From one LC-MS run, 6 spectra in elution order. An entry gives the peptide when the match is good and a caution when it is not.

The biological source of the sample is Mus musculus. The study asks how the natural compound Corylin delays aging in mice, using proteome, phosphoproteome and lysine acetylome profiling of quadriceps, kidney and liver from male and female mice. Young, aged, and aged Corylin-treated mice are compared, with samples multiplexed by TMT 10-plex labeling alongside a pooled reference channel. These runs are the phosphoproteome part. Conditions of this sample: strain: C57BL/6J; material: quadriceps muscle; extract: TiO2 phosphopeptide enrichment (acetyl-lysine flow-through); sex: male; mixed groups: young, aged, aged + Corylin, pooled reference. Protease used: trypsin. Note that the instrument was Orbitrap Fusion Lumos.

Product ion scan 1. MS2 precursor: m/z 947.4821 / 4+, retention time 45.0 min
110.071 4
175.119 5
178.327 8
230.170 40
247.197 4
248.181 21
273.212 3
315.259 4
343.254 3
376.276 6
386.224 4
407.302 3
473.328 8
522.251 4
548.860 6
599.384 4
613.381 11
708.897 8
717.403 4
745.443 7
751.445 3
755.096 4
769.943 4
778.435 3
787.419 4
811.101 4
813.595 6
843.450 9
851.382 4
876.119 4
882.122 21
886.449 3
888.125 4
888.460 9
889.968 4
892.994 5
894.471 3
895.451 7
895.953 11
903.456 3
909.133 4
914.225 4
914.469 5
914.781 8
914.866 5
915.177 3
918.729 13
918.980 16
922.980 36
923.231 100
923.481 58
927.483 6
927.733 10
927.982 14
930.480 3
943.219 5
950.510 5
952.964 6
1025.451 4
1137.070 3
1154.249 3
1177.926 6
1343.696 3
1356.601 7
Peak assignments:
  110.07 immonium H
  230.17 cleaved tag
  315.26 a1
  343.25 b1
  407.30 b3^2+
  548.86 b6^2+
  613.38 b7^2+
  708.90 y8^2+
  769.94 b10^2+
  813.60 b3
  843.45 y5
  886.45 y11-H2O^2+
  892.99 b12-H3PO4^2+
  895.45 y11^2+
  895.95 y11^2+ isotope
  922.98 prec-H3PO4^4+
  923.23 prec-H3PO4^4+ isotope
  923.48 prec-H3PO4^4+ 2nd isotope
  943.22 prec-NH3^4+
  950.51 b13-H3PO4^2+
  952.96 y12^2+
  1137.07 b16-H3PO4^2+
Candidate: (+229.16)-LLK(+229.16)PGEEPSEYT(+79.97)DEEDTK(+229.16)DHSK(+229.16)QD
Confidence: weak, 60%
Next best: (+229.16)-LLK(+229.16)PGEEPS(+79.97)EYTDEEDTK(+229.16)DHSK(+229.16)QD (very weak, 20%); (+229.16)-LLK(+229.16)PGEEPSEY(+79.97)TDEEDTK(+229.16)DHSK(+229.16)QD (very weak, 10%)
Protein match: Membrane-associated progesterone receptor component 2 (Pgrmc2, Q80UU9) | Measured neutral mass: 3785.899 Da

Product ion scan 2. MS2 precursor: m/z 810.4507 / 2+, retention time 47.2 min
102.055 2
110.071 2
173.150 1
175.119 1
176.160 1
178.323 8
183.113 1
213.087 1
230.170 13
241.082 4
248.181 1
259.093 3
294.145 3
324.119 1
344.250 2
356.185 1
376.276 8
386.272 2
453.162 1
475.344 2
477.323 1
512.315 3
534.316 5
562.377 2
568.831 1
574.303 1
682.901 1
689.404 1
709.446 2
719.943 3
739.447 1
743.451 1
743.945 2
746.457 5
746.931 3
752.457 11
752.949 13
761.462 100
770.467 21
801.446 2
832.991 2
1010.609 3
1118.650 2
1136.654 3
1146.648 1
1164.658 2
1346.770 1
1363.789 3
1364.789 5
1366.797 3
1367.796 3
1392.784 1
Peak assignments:
  230.17 cleaved tag
  376.28 y1
  386.27 b1
  475.34 y2
  512.32 b3-H3PO4
  562.38 y3
  568.83 y9-H3PO4^2+
  709.45 y4
  761.46 prec-H3PO4^2+
  801.45 prec-H2O^2+
  1010.61 y7
  1136.65 y9-H3PO4
  1146.65 b9-H3PO4
Candidate: (+229.16)-RGS(+79.97)SITFSVK(+229.16)
Confidence: strong, 90%
Next best: (+229.16)-RGSS(+79.97)ITFSVK(+229.16) (very weak, 5%)
Formula: C63[13C]8H121N16[15N]2O22P | Protein match: Obscurin (Obscn, A2AAJ9) | Measured neutral mass: 1618.887 Da | Order not shown by the fragments: G2-S3, S4-T6

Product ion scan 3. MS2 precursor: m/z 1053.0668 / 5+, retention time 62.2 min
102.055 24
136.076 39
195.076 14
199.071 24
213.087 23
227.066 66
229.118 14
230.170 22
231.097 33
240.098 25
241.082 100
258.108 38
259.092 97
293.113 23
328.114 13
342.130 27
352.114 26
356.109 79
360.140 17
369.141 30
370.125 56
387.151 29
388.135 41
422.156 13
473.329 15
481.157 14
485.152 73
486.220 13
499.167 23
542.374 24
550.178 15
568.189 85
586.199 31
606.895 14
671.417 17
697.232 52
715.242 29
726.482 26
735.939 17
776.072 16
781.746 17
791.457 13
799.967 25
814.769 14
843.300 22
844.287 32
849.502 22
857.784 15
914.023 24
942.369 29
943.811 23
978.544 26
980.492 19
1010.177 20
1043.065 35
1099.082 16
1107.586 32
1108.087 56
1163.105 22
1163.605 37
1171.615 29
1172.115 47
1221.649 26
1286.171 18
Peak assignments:
  102.06 immonium E
  136.08 immonium Y
  227.07 b2-H3PO4
  230.17 cleaved tag
  342.13 int EET-H2O
  356.11 b3-H3PO4
  360.14 int EET
  369.14 int EEQ-H2O
  370.13 int EEE-H2O
  387.15 int EEQ
  388.14 int EEE
  422.16 int YEE
  473.33 y2
  485.15 b4-H3PO4
  486.22 int EQVE
  542.37 y5^2+
  586.20 b5-H3PO4
  606.90 y6^2+
  671.42 y7^2+
  715.24 b6-H3PO4
  726.48 y4
  735.94 y8^2+
  791.46 y9-NH3^2+
  799.97 y9^2+
  843.30 b7-H3PO4
  849.50 y10^2+
  914.02 y11^2+
  942.37 b8-H3PO4
  978.54 y12^2+
  1043.07 y13^2+
  1099.08 y14-NH3^2+
  1107.59 y14^2+
  1108.09 y14^2+ isotope
  1163.11 y15-NH3^2+
  1163.61 y15-NH3^2+ isotope
  1171.62 y15^2+
  1172.12 y15^2+ isotope
Candidate: (+42.01)-S(+79.97)DEETEQVEEQYEEEEEAQEEEVQEEEEVQEEEK(+229.16)PRPK(+229.16)
Confidence: very strong, 99%
Formula: C209[13C]8H333N50[15N]2O97P | Protein match: Isoform A6e17 of Troponin T, fast skeletal muscle (Tnnt3, Q9QZ47-6) | Measured neutral mass: 5260.298 Da | Order not shown by the fragments: S1-V23, P35-R36, P37-K38

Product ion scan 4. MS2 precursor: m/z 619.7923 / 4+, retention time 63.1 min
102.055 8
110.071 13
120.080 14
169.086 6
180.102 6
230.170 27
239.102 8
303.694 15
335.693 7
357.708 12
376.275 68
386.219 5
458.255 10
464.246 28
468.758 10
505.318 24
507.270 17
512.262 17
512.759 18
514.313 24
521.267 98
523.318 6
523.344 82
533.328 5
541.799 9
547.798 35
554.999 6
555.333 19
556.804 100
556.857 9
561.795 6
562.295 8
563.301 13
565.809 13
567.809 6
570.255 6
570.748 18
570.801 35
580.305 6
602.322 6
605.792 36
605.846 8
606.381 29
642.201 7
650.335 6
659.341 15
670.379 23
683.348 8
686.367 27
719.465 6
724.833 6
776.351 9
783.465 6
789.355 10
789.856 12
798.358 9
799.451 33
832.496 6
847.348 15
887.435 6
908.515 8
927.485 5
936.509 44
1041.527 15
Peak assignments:
  102.06 immonium E
  110.07 immonium H
  120.08 immonium F
  230.17 cleaved tag
  303.69 y3-CH4SO^2+
  335.69 y3^2+
  376.28 y1
  458.26 b2
  468.76 b6^2+
  523.34 y2
  567.81 b8^2+
  602.32 b9-H3PO4^2+
  606.38 y3-CH4SO
  659.34 b10-H3PO4^2+
  670.38 y3
  686.37 b4
  719.47 y4-CH4SO
  783.47 y4
  798.36 b12-H3PO4^2+
  799.45 b5
  847.35 b12^2+
  908.52 a6
  936.51 b6
Candidate: (+229.16)-NNVEIHPTS(+79.97)NC(+45.99)EIM(+15.99)FK(+229.16)
Confidence: strong, 90%
Next best: (+229.16)-NNVEIHPT(+79.97)SNC(+45.99)EIM(+15.99)FK(+229.16) (very weak, 10%)
Formula: C97[13C]8H169N24[15N]2O34PS3 | Protein match: Titin (Ttn, A2ASS6) | Measured neutral mass: 2475.140 Da | Order not shown by the fragments: N1-N2, V3-E4, P7-T8, S9-E12

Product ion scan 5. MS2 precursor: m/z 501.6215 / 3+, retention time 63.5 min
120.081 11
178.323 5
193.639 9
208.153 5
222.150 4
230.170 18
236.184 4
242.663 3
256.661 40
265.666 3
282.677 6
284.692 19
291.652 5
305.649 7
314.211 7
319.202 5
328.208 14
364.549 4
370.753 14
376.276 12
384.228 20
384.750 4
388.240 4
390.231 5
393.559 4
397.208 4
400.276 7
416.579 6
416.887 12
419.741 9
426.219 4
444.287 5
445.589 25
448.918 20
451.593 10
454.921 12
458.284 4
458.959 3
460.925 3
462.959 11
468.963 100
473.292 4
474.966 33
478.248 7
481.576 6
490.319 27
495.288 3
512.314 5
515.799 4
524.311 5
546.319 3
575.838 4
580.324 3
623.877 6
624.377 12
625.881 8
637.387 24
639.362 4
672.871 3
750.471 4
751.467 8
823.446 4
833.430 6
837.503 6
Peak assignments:
  120.08 immonium F
  193.64 b1^2+
  230.17 cleaved tag
  284.69 b3-H3PO4^2+
  328.21 b4-H3PO4^2+
  376.28 y1
  384.75 b5-H3PO4^2+
  458.28 b6-H3PO4^2+
  468.96 prec-H3PO4^3+
  473.29 y2-NH3
  490.32 y2
  637.39 y3
  750.47 y4
  837.50 y5
Candidate: (+229.16)-RLS(+79.97)SLFNK(+229.16)
Confidence: very strong, 98%
Formula: C59[13C]8H114N15[15N]2O19P | Protein match: Protein phosphatase 1 regulatory subunit 12B (Ppp1r12b, Q8BG95) | Measured neutral mass: 1501.843 Da | Order not shown by the fragments: L2-S3

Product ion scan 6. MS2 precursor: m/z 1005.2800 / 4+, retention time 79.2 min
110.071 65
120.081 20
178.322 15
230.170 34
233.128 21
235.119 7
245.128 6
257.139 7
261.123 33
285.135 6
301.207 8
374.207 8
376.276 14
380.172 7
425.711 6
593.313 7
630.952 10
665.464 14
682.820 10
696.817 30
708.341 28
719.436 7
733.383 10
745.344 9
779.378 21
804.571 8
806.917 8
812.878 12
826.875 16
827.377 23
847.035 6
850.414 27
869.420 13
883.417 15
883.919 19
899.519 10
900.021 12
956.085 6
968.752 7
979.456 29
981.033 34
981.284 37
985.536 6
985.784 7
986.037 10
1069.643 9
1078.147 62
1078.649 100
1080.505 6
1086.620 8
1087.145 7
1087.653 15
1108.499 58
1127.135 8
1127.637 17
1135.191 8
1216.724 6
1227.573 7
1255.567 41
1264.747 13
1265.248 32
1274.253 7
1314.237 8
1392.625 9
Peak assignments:
  110.07 immonium H
  120.08 immonium F
  230.17 cleaved tag
  233.13 int PY-CO
  235.12 int HP
  245.13 int PF
  257.14 int FH-CO
  261.12 int PY
  285.14 int FH
  301.21 b1
  374.21 int PYI
  376.28 y1
  593.31 b3
  630.95 y5^2+
  665.46 y6-H3PO4^2+
  696.82 b10^2+
  708.34 b4
  745.34 b11^2+
  779.38 b5
  804.57 y3
  826.88 b12^2+
  827.38 b12^2+ isotope
  847.04 y9-H3PO4^2+
  850.41 b6
  883.42 b13^2+
  883.92 b13^2+ isotope
  956.09 y11-H3PO4^2+
  979.46 b7
  1078.15 y13-H3PO4^2+
  1078.65 y13-H3PO4^2+ isotope
  1080.51 a8
  1108.50 b8
  1127.14 y13^2+
  1127.64 y13^2+ isotope
  1227.57 a9
  1255.57 b9
  1264.75 y16-H3PO4^2+
  1265.25 y16-H3PO4^2+ isotope
  1392.63 b10
Candidate: (+229.16)-AYEDAAEEFHPYIPFFATFDS(+79.97)K(+229.16)VAK(+229.16)K(+229.16)
Confidence: strong, 95%
Formula: C176[13C]16H282N35[15N]4O52P | Protein match: Calsequestrin-1 (Casq1, O09165) | Measured neutral mass: 4017.091 Da | Order not shown by the fragments: Y2-E3, P14-S21, K22-V23, A24-K25